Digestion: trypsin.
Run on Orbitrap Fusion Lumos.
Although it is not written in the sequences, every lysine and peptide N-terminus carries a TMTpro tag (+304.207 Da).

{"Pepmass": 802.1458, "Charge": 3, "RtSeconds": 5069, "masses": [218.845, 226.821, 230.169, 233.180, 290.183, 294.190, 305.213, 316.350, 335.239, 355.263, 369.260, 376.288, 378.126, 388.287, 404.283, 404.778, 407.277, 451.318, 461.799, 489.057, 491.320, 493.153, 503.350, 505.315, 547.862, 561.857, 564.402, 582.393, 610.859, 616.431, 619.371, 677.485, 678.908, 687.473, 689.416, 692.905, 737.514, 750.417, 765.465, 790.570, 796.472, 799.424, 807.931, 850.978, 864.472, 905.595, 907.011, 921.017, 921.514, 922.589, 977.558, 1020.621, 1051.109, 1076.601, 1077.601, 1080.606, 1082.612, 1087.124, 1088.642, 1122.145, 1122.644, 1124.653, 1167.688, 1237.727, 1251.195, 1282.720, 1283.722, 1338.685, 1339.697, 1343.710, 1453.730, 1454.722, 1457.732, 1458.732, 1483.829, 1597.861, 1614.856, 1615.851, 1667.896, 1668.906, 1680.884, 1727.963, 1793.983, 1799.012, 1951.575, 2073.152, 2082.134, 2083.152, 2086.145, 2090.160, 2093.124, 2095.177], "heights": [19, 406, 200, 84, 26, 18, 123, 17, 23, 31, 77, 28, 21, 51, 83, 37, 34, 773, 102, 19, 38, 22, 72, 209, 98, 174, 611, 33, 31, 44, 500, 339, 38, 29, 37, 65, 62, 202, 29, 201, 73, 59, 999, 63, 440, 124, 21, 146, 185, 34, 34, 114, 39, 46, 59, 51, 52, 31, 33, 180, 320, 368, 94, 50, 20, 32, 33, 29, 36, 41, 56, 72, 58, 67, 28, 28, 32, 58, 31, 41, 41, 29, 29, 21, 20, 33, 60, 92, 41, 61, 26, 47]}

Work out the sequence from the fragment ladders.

Converting the precursor at m/z 802.1458 (3+) to neutral mass gives 2403.416 Da.

y series from the C-terminal end, starting value H2O + H+ (19.018):
y1 451.318: +432.300 = K(+304.21)
y2 564.402: +113.084 = L/I
y3 677.485: +113.083 = L/I
y4 790.570: +113.085 = L/I
y5 905.595: +115.025 = D
y6 1020.621: +115.026 = D
y7 1167.688: +147.067 = F
y8 1282.720: +115.032 = D
Taking the last y ion from MH+ leaves 1121.70 = residues left unassigned

b ions in order from the N-terminus, measured from a proton (1.007):
b1 737.514: +736.507 = K(+304.21) with the terminal +304.21
b3 922.589: +185.075 = a gap that could be A + N, or G + Q
b? 1237.727: +315.138 = a gap that could be E + W
b? 1614.856: +377.129 = residues left unassigned

Given the precursor mass, the b ion at 922.589 and the y ion at 1282.720 break bonds that are 200.12 apart: a gap that could be L/I + S, or T + V

Combined: K(185.075 Da)(200.12 Da)DFDDLLLK. These steps give only the mass of each gap. I and L are not distinguished.

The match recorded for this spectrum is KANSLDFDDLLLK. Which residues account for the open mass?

185.075 = AN (calculated 185.080)
200.12 = SL (calculated 200.116)
Whole peptide: calculated 2403.419 Da, measured 2403.416.

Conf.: 0.99
Annotation: 305.213 whole tag; 369.260 b1++; 378.126 internal DFD; 404.778 b2++; 451.318 y1+; 461.799 b3++; 493.153 internal DFDD; 505.315 b4++; 561.857 b5++; 564.402 y2+; 610.859 b6-NH3++; 619.371 b6++; 677.485 y3+; 692.905 b7++; 737.514 b1+; 750.417 b8++; 790.570 y4+; 796.472 precursor-NH3+++; 799.424 b9-NH3++; 807.931 b9++; 864.472 b10++; 905.595 y5+; 921.017 b11++; 921.514 b11++ isotope; 922.589 b3+; 977.558 b12++; 1020.621 y6+; 1167.688 y7+; 1237.727 b6+; 1282.720 y8+; 1283.722 y8+ isotope; 1614.856 b9+; 1615.851 b9+ isotope; 1667.896 y12+; 1668.906 y12+ isotope